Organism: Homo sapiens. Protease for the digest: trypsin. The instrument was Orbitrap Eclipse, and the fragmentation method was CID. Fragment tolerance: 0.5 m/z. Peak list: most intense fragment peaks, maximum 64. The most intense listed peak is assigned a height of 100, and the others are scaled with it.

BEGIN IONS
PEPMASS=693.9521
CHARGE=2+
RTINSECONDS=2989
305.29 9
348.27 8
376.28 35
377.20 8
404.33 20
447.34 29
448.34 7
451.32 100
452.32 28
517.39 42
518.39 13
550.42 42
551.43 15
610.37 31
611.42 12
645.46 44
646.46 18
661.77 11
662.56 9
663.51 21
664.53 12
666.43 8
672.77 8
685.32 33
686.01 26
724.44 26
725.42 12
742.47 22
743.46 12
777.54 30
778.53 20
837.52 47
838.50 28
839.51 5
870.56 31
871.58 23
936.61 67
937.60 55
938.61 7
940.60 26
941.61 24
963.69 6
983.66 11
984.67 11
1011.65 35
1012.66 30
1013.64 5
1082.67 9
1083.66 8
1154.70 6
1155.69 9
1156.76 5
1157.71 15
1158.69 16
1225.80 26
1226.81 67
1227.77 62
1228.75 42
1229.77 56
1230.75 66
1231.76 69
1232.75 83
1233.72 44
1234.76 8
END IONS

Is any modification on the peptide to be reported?
Yes. Modification entry: a TMTpro tag on the N-terminus and a TMTpro tag on K7.

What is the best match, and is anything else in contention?
[TMTpro]-VLPQPPK[TMTpro] (0.90)

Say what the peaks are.
a1 = 376.28, b1 = 404.33, y1 = 451.32, y1 isotope = 452.32, b2 = 517.39, b2 isotope = 518.39, y3 = 645.46, y3 isotope = 646.46, p-H2O++ = 685.32, b4-H2O = 724.44, b4 = 742.47, b4 isotope = 743.46, b5 = 839.51, y5 = 870.56, y5 isotope = 871.58, b6 = 936.61, y6 = 983.66